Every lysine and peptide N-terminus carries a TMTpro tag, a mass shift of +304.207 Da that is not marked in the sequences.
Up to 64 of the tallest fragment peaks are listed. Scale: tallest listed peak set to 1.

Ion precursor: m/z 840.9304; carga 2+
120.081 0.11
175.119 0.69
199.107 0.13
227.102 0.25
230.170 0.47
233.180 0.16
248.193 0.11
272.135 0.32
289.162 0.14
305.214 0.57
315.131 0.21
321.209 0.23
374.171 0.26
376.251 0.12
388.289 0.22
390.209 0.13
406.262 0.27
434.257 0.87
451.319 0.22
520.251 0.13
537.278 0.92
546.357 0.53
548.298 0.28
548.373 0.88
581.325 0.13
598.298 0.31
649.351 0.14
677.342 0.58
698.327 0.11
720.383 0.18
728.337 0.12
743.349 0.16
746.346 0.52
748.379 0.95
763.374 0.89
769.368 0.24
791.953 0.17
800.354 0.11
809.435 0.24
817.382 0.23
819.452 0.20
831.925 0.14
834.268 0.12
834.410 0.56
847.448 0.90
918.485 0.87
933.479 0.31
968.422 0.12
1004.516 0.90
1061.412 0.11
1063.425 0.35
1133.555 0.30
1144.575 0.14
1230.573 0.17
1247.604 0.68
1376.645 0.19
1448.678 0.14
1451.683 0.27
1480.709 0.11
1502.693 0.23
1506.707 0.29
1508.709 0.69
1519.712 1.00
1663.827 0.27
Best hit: ENEAVAPEFTNR - 0.99
Modifications: only the fixed ones | Theoretical neutral mass: 1679.8440 Da | Share of listed intensity explained: 62% | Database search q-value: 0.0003 | Protein match: Large ribosomal subunit protein uL18m (Mrpl18, Q9CQL5) | Precursor neutral mass: 1679.846 Da
Fragment annotation: 175.119 [y1]; 289.162 [y2]; 390.209 [y3]; 537.278 [y4]; 763.374 [y6]; 834.410 [y7]; 933.479 [y8]; 1004.516 [y9]; 1133.555 [y10]; 1247.604 [y11]; 434.257 [b1]; 548.298 [b2]; 677.342 [b3]; 748.379 [b4]; 847.448 [b5]; 918.485 [b6]; 1144.575 [b8]; 272.135 [y2-NH3]; 520.251 [y4-NH3]; 746.346 [y6-NH3]; 817.382 [y7-NH3]; 1230.573 [y11-NH3]; 406.262 [a1]; 649.351 [a3]; 720.383 [a4]; 819.452 [a5]; 831.925 [p-H2O 2+]; 199.107 [PE-CO internal]; 227.102 [PE internal]; 315.131 [NEA internal]; 374.171 [PEF internal]; 120.081 [Imm-F]; 305.214 [whole tag]

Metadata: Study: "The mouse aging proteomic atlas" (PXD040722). Organism of origin: Mus musculus. Conditions of this sample: strain: C57BL/6J; genotype: wild type; mixed in run: ages 6, 15, 24 and 30 months. The proteins were cleaved with trypsin. Run on Orbitrap Fusion Lumos.